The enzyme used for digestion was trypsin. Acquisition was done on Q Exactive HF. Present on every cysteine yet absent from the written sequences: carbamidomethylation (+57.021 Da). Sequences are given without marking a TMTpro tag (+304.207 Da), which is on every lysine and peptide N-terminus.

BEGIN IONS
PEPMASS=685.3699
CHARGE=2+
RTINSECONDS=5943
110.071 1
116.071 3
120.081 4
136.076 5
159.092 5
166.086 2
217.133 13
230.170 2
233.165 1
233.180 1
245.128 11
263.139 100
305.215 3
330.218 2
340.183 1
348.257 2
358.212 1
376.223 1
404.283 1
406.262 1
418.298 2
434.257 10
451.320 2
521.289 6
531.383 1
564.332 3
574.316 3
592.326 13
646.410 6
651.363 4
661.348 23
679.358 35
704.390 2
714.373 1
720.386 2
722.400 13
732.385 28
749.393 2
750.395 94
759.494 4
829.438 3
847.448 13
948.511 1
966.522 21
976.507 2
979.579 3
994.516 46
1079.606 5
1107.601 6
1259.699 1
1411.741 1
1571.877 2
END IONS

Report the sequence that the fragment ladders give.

Precursor at m/z 685.3699 and 2+, hence neutral mass 1368.725 Da.

y series, read from the C-terminus, beginning at water plus a proton (19.018):
y1 166.086: +147.068 = F
y2 263.139: +97.053 = P
y3 376.223: +113.084 = L/I
Interval from the last y ion to the full peptide (MH+): 993.51 = a stretch that the mass alone does not identify

Series: b; read from: N-terminus; start: a proton (1.007):
b1 434.257: +433.250 = E with the terminal +304.21
b2 521.289: +87.032 = S
b3 592.326: +71.037 = A
b4 679.358: +87.032 = S
b5 750.395: +71.037 = A
b6 847.448: +97.053 = P
b7 994.516: +147.068 = F
b8 1107.601: +113.085 = L/I
Step from the last b ion to MH+ less water: 244.12 = possibly F + P, or L/I + M (order not shown)

The peptide comes out as ESASAPFIPF, calculated mass 1368.725 Da. The mass differences alone cannot distinguish L from I.

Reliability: very high
Matched peaks: [(263.139, "y2"), (750.395, "b5"), (994.516, "b7"), (679.358, "b4"), (732.385, "b5-H2O"), (661.348, "b4-H2O"), (966.522, "a7"), (847.448, "b6"), (722.400, "a5"), (592.326, "b3"), (245.128, "y2-H2O"), (434.257, "b1"), (1107.601, "b8"), (521.289, "b2"), (1079.606, "a8"), (120.081, "immonium F"), (651.363, "a4"), (829.438, "b6-H2O"), (564.332, "a3"), (305.215, "cleaved tag"), (574.316, "b3-H2O"), (166.086, "y1"), (976.507, "b7-H2O"), (376.223, "y3"), (358.212, "y3-H2O"), (406.262, "a1")]